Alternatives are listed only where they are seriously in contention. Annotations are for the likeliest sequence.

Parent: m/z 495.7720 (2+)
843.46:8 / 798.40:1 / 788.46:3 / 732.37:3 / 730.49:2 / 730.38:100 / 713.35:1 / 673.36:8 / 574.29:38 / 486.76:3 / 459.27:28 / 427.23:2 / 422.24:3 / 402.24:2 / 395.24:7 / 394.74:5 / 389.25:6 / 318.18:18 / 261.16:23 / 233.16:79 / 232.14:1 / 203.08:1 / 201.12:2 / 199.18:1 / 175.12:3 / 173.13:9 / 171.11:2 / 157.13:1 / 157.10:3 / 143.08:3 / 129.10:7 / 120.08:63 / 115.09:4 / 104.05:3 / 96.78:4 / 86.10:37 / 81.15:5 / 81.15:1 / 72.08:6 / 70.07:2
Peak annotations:
175.12 y1 +R
232.14 y2 +G
402.24 y4 +GL
459.27 y5 +G
574.29 y6 +D
673.36 y7 +V
730.38 y8 +G
843.46 y9 +L
422.24 y9(2+)
261.16 b2 +FL
318.18 b3 +G
713.35 y8-NH3
233.16 a2
486.76 prec-H2O(2+)
129.10 int(GV-CO)
157.10 int(GV)
171.11 int(LG)
72.08 imm(V)
86.10 imm(L/I)
120.08 imm(F)
Rank 1: FLGVDGGLGR - 99%
Elemental formula: C44H71N13O13; Error: +0.0 ppm; Intensity explained: 87%; Bond coverage: 8 of 9; Observed mass: 989.529 Da

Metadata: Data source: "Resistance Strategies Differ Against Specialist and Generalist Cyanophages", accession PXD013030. Experimental condition: organism: Synechococcus; treatment: cyanophage infection. The digest was prepared with trypsin. Acquired on Q Exactive with HCD.